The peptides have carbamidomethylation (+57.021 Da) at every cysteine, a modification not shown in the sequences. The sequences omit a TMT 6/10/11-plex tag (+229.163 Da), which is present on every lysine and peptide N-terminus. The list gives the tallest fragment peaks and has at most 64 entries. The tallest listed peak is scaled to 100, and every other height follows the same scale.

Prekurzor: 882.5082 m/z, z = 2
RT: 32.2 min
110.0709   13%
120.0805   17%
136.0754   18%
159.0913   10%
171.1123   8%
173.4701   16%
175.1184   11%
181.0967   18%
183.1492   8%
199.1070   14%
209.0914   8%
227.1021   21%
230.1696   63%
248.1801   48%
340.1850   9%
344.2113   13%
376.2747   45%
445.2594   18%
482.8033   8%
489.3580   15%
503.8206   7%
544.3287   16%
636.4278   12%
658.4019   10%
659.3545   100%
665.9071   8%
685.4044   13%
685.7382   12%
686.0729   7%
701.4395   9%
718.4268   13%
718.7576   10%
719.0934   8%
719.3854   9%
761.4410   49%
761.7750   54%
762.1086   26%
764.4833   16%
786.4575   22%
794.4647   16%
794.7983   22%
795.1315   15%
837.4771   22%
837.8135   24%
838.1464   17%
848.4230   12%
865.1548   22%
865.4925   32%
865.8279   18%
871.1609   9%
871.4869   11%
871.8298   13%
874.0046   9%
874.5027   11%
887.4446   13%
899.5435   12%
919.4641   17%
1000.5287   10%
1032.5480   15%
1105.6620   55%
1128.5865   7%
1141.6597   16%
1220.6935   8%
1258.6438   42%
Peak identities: 376.2747 y1, 489.3580 y2, 636.4278 y3, 764.4833 y4, 1105.6620 y7, 1220.6935 y8, 344.2113 b1, 445.2594 b2, 544.3287 b3, 659.3545 b4, 887.4446 b6, 1000.5287 b7, 1128.5865 b8, 120.0805 imm(F), 230.1696 cleaved tag
Best hit: NTVDPMIQFLK
Confidence: 0.99
Close rivals: none found
Error: -2.2 ppm | Backbone bonds with an ion: 9 of 10 | Source protein: Lysophospholipase (CTHT_0060680, G0SF37) | Location: 91-101 | Organism: Chaetomium thermophilum | Neutral mass: 1763.002 Da

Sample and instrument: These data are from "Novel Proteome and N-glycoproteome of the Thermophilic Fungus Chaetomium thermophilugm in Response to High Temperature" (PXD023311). The sample was sourced from Thermochaetoides thermophila. Experimental condition: strain: CGMCC 3.17990; material: mycelium; medium: CCM medium; time: 3 days growth; temperature: 30, 50 and 55 °C mixed in one TMT set; fraction: 15. The protein sample was treated with trypsin for digestion. The peptide ions were fragmented by HCD; the mass spectrometer was Q Exactive Plus.